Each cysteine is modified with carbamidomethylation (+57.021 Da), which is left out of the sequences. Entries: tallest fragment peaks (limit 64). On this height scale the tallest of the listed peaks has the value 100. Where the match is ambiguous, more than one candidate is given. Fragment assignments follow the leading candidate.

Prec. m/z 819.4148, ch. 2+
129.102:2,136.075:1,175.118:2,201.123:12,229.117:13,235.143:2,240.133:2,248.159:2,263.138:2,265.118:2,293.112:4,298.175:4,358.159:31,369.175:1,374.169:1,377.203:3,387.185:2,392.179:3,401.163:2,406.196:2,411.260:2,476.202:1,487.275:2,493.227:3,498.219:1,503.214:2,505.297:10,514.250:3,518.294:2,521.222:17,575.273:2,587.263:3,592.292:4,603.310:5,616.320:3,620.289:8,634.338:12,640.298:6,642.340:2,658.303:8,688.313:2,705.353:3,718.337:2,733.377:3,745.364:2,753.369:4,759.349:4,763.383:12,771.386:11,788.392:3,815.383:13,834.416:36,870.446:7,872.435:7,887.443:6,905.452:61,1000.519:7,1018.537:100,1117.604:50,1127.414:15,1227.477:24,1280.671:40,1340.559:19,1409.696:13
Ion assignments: 248.159 y2 +TK; 377.203 y3 +E; 505.297 y4 +K; 634.338 y5 +E; 763.383 y6 +E; 834.416 y7 +A; 905.452 y8 +A; 1018.537 y9 +L; 1117.604 y10 +V; 1280.671 y11 +Y; 1409.696 y12 +E; 705.353 y12(2+); 229.117 b2 +DL; 358.159 b3 +E; 521.222 b4 +Y; 620.289 b5 +V; 733.377 b6 +L; 129.102 y1-H2O; 616.320 y5-H2O; 745.364 y6-H2O; 887.443 y8-H2O; 1000.519 y9-H2O; 503.214 b4-H2O; 201.123 a2; 493.227 a4; 592.292 a5; 235.143 YV-CO internal; 263.138 YV internal; 265.118 EY-CO internal; 293.112 EY internal; 369.175 EEK-H2O internal; 374.169 EYV-H2O internal; 387.185 EEK internal; 392.179 EYV internal; 401.163 AAEE internal; 406.196 LEY internal; 136.075 imm. Y
Candidates, best first: {"DLEYVLAAEEKETK": "confident"}
Matched intensity: 75%; Backbone bonds with an ion: 11 of 13; Measured neutral mass: 1636.815 Da; Order not fixed by the main ion series: D1-L2, T13-K14

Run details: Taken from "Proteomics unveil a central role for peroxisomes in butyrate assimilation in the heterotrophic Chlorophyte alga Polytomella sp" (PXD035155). This one is from Polytomella sp. SAG 198.80. Conditions of this sample: strain: SAG 198.80; material: cells; medium: HBP medium with butyrate (1 gC/L); time: exponential growth phase. Protein cleavage by trypsin. Acquisition instrument: Q Exactive HF.